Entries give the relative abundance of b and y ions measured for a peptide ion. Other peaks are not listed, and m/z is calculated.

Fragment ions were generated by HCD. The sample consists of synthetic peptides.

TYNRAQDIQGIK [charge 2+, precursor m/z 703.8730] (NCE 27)
147.113 = 46 "y1"
260.197 = 16 "y2"
265.118 = 7 "b2"
317.218 = 45 "y3"
425.196 = 8 "b7^2+"
445.277 = 22 "y4"
535.262 = 12 "b4"
545.767 = 8 "b9^2+"
558.361 = 75 "y5"
571.817 = 7 "y10^2+"
574.278 = 46 "b10^2+"
606.299 = 6 "b5"
630.820 = 11 "b11^2+"
653.349 = 5 "y11^2+"
673.388 = 9 "y6"
734.358 = 13 "b6"
801.446 = 4 "y7"
849.385 = 100 "b7"
872.484 = 9 "y8"
962.469 = 37 "b8"
1090.528 = 41 "b9"
1142.628 = 8 "y10"
1147.549 = 57 "b10"
1260.633 = 46 "b11"

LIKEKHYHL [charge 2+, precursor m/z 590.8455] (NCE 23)
227.175 = 17 "b2"
269.161 = 24 "y2"
432.224 = 20 "y3"
477.761 = 84 "y7^2+"
484.313 = 16 "b4"
525.298 = 100 "b8^2+"
534.303 = 84 "y8^2+"
569.283 = 30 "y4"
612.408 = 26 "b5"
826.421 = 41 "y6"
912.530 = 20 "b7"
954.516 = 43 "y7"

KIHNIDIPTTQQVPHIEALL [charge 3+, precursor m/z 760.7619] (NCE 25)
132.102 = 48 "y1"
245.186 = 28 "y2"
316.223 = 5 "y3"
348.208 = 2 "y6^2+"
361.203 = 6 "b6^2+"
379.245 = 5 "b3"
417.745 = 18 "b7^2+"
466.272 = 14 "b8^2+"
516.795 = 10 "b9^2+"
567.319 = 10 "b10^2+"
574.327 = 5 "y10^2+"
606.372 = 8 "b5"
624.851 = 4 "y11^2+"
631.349 = 20 "b11^2+"
695.378 = 40 "b12^2+"
721.399 = 18 "b6"
723.901 = 31 "y13^2+"
744.912 = 46 "b13^2+"
792.461 = 51 "y7"
834.483 = 77 "b7"
861.968 = 6 "b15^2+"
891.530 = 23 "y8"
918.510 = 7 "b16^2+"
983.031 = 23 "b17^2+"
1018.550 = 100 "b18^2+"
1020.050 = 13 "y18^2+"
1032.584 = 12 "b9"
1075.092 = 71 "b19^2+"
1076.592 = 12 "y19^2+"
1133.631 = 6 "b10"
1147.647 = 6 "y10"
1248.695 = 5 "y11"
1261.690 = 2 "b11"
1446.795 = 2 "y13"
1488.817 = 2 "b13"

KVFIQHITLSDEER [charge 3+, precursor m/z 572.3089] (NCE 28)
175.119 = 7 "y1"
228.171 = 8 "b2"
304.162 = 15 "y2"
374.677 = 2 "y6^2+"
375.239 = 1 "b3"
377.224 = 45 "b6^2+"
425.201 = 1 "y7^2+"
433.204 = 10 "y3"
433.766 = 23 "b7^2+"
481.743 = 2 "y8^2+"
484.290 = 19 "b8^2+"
488.323 = 2 "b4"
540.832 = 5 "b9^2+"
548.231 = 8 "y4"
550.273 = 16 "y9^2+"
584.348 = 2 "b10^2+"
614.302 = 9 "y10^2+"
616.382 = 12 "b5"
635.263 = 33 "y5"
641.861 = 4 "b11^2+"
670.844 = 11 "y11^2+"
706.383 = 4 "b12^2+"
744.378 = 90 "y12^2+"
748.347 = 31 "y6"
753.441 = 38 "b6"
770.904 = 2 "b13^2+"
793.912 = 51 "y13^2+"
849.395 = 100 "y7"
866.525 = 2 "b7"
962.479 = 19 "y8"
1099.538 = 8 "y9"
1227.596 = 2 "y10"

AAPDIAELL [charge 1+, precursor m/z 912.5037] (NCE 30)
132.102 = 8 "y1"
143.081 = 4 "b2"
240.134 = 5 "b3"
245.186 = 19 "y2"
355.161 = 57 "b4"
374.229 = 5 "y3"
445.266 = 3 "y4"
468.245 = 100 "b5"
539.282 = 57 "b6"
558.350 = 4 "y5"
668.325 = 68 "b7"
770.429 = 45 "y7"
781.409 = 25 "b8"

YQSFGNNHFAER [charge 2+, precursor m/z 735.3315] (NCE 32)
175.119 = 15 "y1"
292.129 = 50 "b2"
304.162 = 8 "y2"
375.199 = 20 "y3"
379.161 = 16 "b3"
444.210 = 1 "y7^2+"
472.720 = 11 "y8^2+"
522.267 = 24 "y4"
546.255 = 10 "y9^2+"
589.771 = 25 "y10^2+"
653.800 = 5 "y11^2+"
659.326 = 19 "y5"
773.369 = 14 "y6"
887.412 = 12 "y7"
944.433 = 48 "y8"
948.396 = 2 "b8"
1091.502 = 30 "y9"
1095.464 = 2 "b9"
1178.534 = 100 "y10"
1295.544 = 1 "b11"
1306.592 = 2 "y11"

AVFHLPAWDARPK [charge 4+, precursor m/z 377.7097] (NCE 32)
147.113 = 5 "y1"
171.113 = 13 "b2"
236.156 = 31 "y4^2+"
244.166 = 16 "y2"
293.669 = 4 "y5^2+"
314.171 = 3 "y8^3+"
386.709 = 5 "y6^2+"
397.552 = 4 "y10^3+"
400.267 = 7 "y3"
422.227 = 3 "y7^2+"
455.240 = 9 "b4"
461.750 = 2 "b8^2+"
470.754 = 21 "y8^2+"
471.304 = 84 "y4"
527.296 = 4 "y9^2+"
568.324 = 13 "b5"
586.331 = 100 "y5"
665.377 = 5 "b6"
772.410 = 37 "y6"
843.447 = 26 "y7"
940.500 = 19 "y8"

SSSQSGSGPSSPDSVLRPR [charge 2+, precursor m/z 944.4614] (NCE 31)
175.071 = 8 "b2"
175.119 = 14 "y1"
272.172 = 43 "y2"
390.162 = 4 "b4"
428.273 = 6 "y3"
477.194 = 5 "b5"
534.215 = 3 "b6"
541.357 = 2 "y4"
605.831 = 7 "y11^2+"
621.247 = 3 "b7"
634.341 = 15 "y12^2+"
640.425 = 3 "y5"
677.857 = 6 "y13^2+"
706.368 = 7 "y14^2+"
727.457 = 100 "y6"
749.884 = 10 "y15^2+"
813.913 = 7 "y16^2+"
857.429 = 8 "y17^2+"
939.537 = 14 "y8"
949.386 = 7 "b11"
1026.569 = 5 "y9"
1161.465 = 14 "b13"
1210.654 = 6 "y11"
1267.675 = 5 "y12"
1354.707 = 3 "y13"
1411.729 = 4 "y14"
1616.751 = 8 "b17"

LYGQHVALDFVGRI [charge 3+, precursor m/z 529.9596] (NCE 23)
132.102 = 1 "y1"
222.650 = 2 "y4^2+"
277.155 = 19 "b2"
296.184 = 8 "y5^2+"
345.224 = 26 "y3"
349.685 = 4 "b6^2+"
353.698 = 3 "y6^2+"
385.203 = 8 "b7^2+"
410.240 = 3 "y7^2+"
441.745 = 6 "b8^2+"
444.293 = 21 "y4"
499.259 = 19 "b9^2+"
563.822 = 6 "y10^2+"
572.793 = 8 "b10^2+"
591.361 = 16 "y5"
599.294 = 3 "b5"
622.327 = 3 "b11^2+"
627.851 = 1 "y11^2+"
656.362 = 100 "y12^2+"
698.362 = 1 "b6"
706.388 = 18 "y6"
728.888 = 3 "b13^2+"
737.894 = 48 "y13^2+"
769.399 = 8 "b7"
819.472 = 6 "y7"
882.483 = 4 "b8"
890.509 = 7 "y8"
989.578 = 1 "y9"
997.510 = 7 "b9"
1144.579 = 3 "b10"

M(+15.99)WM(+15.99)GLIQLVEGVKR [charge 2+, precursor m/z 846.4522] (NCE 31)
175.119 = 46 "y1"
303.214 = 19 "y2"
334.122 = 40 "b2"
459.304 = 39 "y4"
481.157 = 22 "b3"
538.179 = 21 "b4"
588.346 = 36 "y5"
651.263 = 26 "b5"
679.895 = 22 "y12^2+"
687.415 = 41 "y6"
800.499 = 22 "y7"
928.557 = 88 "y8"
1041.641 = 100 "y9"
1211.747 = 66 "y11"
1358.782 = 20 "y12"

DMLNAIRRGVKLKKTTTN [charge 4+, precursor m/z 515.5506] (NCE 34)
133.061 = 100 "y1"
234.108 = 11 "y2"
247.075 = 17 "b2"
403.243 = 3 "y7^2+"
456.603 = 2 "b12^3+"
467.290 = 3 "y8^2+"
499.301 = 9 "b13^3+"
529.334 = 2 "y14^3+"
542.000 = 6 "b14^3+"
564.299 = 3 "y5"
567.348 = 16 "y15^3+"
575.682 = 6 "b15^3+"
605.043 = 80 "y16^3+"
609.365 = 12 "b16^3+"
623.385 = 3 "y11^2+"
627.859 = 8 "b11^2+"
643.047 = 53 "b17^3+"
648.723 = 8 "y17^3+"
684.401 = 2 "b12^2+"
692.394 = 3 "y6"
748.448 = 3 "b13^2+"
812.496 = 2 "b14^2+"

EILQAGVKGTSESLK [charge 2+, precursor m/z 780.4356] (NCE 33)
147.113 = 43 "y1"
243.134 = 100 "b2"
260.197 = 19 "y2"
347.229 = 29 "y3"
356.218 = 19 "b3"
476.271 = 10 "y4"
484.277 = 19 "b4"
538.801 = 19 "y11^2+"
555.314 = 14 "b5"
563.304 = 14 "y5"
602.830 = 29 "y12^2+"
612.335 = 10 "b6"
659.372 = 86 "y13^2+"
664.351 = 10 "y6"
711.404 = 10 "b7"
715.914 = 10 "y14^2+"
721.373 = 76 "y7"
849.468 = 62 "y8"
948.536 = 24 "y9"
1005.557 = 95 "y10"
1076.595 = 95 "y11"
1204.653 = 29 "y12"
1300.674 = 5 "b13"
1317.737 = 24 "y13"